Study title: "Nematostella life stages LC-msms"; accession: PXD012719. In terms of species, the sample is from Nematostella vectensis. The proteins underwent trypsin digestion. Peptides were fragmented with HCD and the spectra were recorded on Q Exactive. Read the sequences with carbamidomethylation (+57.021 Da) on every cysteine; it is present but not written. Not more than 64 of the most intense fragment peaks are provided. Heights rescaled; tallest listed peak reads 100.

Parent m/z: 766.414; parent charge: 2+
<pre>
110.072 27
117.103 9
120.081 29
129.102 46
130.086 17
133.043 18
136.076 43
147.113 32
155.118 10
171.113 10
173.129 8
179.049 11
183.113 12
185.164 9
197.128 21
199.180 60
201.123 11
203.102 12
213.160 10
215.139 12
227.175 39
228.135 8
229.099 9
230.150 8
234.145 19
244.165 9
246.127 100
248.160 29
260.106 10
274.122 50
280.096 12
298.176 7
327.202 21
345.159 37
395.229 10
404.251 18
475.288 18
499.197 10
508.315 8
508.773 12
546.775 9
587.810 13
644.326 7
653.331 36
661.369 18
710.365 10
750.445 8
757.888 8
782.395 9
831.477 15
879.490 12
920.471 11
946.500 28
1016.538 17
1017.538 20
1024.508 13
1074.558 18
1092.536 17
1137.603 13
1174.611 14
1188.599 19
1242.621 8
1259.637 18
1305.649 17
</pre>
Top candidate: LIMSAHELELFTK, 99%
PTMs: none; Chemical formula: C70H114N16O20S; Calculated mass: 1530.8116 Da; Share of listed intensity explained: 39%; Observed mass: 1530.813 Da; Order taken from the database: S4-A5, L8-E9
Assignments: 110.072 is imm H | 120.081 is imm F | 129.102 is y1-18 | 130.086 is y1-17 | 147.113 is y1 | 199.180 is a2 | 227.175 is b2 | 230.150 is y2-18 | 248.160 is y2 | 395.229 is y3 | 508.315 is y4 | 508.773 is y8^2 | 587.810 is y10^2 | 644.326 is y11-18^2 | 750.445 is y6 | 757.888 is precursor-17^2 | 782.395 is b7 | 879.490 is y7 | 1016.538 is y8 | 1017.538 is y8 13C | 1024.508 is b9 | 1137.603 is b10 | 1174.611 is y10 | 1305.649 is y11